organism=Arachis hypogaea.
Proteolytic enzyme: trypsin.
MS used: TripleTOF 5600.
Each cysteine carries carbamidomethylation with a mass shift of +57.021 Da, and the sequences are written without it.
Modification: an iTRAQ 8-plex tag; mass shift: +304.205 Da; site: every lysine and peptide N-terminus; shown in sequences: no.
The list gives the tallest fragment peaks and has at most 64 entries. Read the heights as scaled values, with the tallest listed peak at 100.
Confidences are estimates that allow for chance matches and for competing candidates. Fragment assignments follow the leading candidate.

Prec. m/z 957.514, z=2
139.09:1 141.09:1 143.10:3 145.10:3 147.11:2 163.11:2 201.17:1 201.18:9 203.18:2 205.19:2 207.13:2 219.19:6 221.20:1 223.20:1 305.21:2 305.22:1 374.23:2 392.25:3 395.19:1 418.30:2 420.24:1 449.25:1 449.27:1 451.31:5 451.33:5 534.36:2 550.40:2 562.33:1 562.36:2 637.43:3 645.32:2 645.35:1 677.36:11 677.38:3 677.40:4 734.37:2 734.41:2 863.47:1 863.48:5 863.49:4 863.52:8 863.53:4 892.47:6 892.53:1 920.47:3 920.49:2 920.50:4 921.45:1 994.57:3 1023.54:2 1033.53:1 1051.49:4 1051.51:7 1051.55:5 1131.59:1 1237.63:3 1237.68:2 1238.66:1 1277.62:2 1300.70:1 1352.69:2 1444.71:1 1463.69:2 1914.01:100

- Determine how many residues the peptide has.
  Residues: 12.

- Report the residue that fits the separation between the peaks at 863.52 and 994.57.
  Observed difference: 131.05. Matching residue: methionine (M). Residue mass: 131.04.

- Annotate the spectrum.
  {"451.33": "y(1) +K", "550.40": "y(2) +V", "637.43": "y(3) +S", "863.52": "y(5) +PE", "994.57": "y(6) +M", "1237.68": "y(8) +GW", "1352.69": "y(9) +D", "392.25": "b(1) +S", "449.27": "b(2) +G", "562.36": "b(3) +L", "677.38": "b(4) +D", "734.41": "b(5) +G", "920.49": "b(6) +W", "1051.51": "b(7) +M", "1277.62": "b(9) +PE", "1033.53": "b(7)-H2O", "534.36": "a(3)"}

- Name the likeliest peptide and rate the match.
  - SGLDGWMPESVK (99%)

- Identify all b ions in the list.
  b1, b2, b3, b4, b5, b6, b7 and b9.

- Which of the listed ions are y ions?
  y1, y2, y3, y5, y6, y8 and y9.

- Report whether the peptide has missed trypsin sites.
  No missed sites.